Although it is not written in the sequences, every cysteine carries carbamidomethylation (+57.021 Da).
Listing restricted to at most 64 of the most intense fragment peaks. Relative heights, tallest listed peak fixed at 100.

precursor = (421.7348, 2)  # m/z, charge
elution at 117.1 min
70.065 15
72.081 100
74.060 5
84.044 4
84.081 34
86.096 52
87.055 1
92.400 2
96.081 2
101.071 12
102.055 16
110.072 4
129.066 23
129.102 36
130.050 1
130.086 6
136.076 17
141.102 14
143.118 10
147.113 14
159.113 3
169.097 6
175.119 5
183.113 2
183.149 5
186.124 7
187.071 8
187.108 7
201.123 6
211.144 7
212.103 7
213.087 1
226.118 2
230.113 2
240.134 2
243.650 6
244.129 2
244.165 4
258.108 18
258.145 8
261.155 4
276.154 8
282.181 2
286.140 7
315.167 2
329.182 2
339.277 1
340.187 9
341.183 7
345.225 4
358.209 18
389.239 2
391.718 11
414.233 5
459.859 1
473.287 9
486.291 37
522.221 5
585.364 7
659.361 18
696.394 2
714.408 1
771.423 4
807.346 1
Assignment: AGEVPLEK
Conf.: confident
Modified residues: none
Formula: C37H63N9O13
Share of listed intensity explained: 69%
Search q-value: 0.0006
Neutral mass: 841.455 Da
Stretches of unproven order: none
Fragment assignments: 70.065: imm. P; 72.081: imm. V; 84.044: imm. E-H2O; 84.081: imm. K-NH3; 86.096: imm. L/I; 101.071: a2; 102.055: imm. E; 129.066: b2; 129.102: y1-H2O; 130.086: y1-NH3; 147.113: y1; 183.149: PL-CO internal; 187.071: GE internal; 211.144: PL internal; 230.113: a3; 243.650: y4++; 258.108: b3; 258.145: y2-H2O; 276.154: y2; 286.140: GEV internal; 340.187: PLE internal; 389.239: y3; 486.291: y4; 585.364: y5; 696.394: y6-H2O; 714.408: y6; 771.423: y7

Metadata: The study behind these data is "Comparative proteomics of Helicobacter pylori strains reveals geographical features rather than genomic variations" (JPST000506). The sample: organism: Helicobacter pylori. Digested with trypsin.